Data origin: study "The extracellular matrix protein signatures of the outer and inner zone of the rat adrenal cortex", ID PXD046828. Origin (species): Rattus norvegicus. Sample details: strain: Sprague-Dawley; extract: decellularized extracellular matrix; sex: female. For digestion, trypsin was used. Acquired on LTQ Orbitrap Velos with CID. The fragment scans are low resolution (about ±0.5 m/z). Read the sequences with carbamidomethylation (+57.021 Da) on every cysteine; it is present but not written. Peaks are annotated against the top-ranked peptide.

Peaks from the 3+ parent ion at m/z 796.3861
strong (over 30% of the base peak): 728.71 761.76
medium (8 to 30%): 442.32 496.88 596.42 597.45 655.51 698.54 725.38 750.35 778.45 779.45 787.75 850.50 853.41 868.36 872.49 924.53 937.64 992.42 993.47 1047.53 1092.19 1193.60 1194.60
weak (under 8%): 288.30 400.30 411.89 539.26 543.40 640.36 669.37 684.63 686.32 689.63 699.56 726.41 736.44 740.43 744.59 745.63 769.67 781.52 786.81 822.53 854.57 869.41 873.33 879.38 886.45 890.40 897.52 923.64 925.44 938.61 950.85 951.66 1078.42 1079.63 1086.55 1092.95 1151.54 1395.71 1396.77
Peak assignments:
- 442.32: y4
- 539.26: y5
- 725.38: y7
- 822.53: y8
- 411.89: y8^2
- 879.38: y9
- 992.42: y10
- 496.88: y10^2
- 655.51: y13^2
- 740.43: y15^2
- 1092.19: y22^2
- 728.71: y22^3
- 1078.42: b11
- 1395.71: b14
- 698.54: b14^2
- 640.36: b7-H2O
- 890.40: b9-H2O
- 596.42: y6 or b12^2
- 726.41: y7 13C
- 993.47: y10 13C
- 1396.77: b14 13C
Candidate peptides:
  GFPGLEGHP[Oxidation]GLP[Oxidation]GFP[Oxidation]GPEGPP[Oxidation]GPR - low
  GFP[Oxidation]GLEGHPGLP[Oxidation]GFP[Oxidation]GPEGPP[Oxidation]GPR - very low
  GFPGLEGHP[Oxidation]GLP[Oxidation]GFP[Oxidation]GPEGPPGP[Oxidation]R - very low
Precursor neutral mass: 2386.136 Da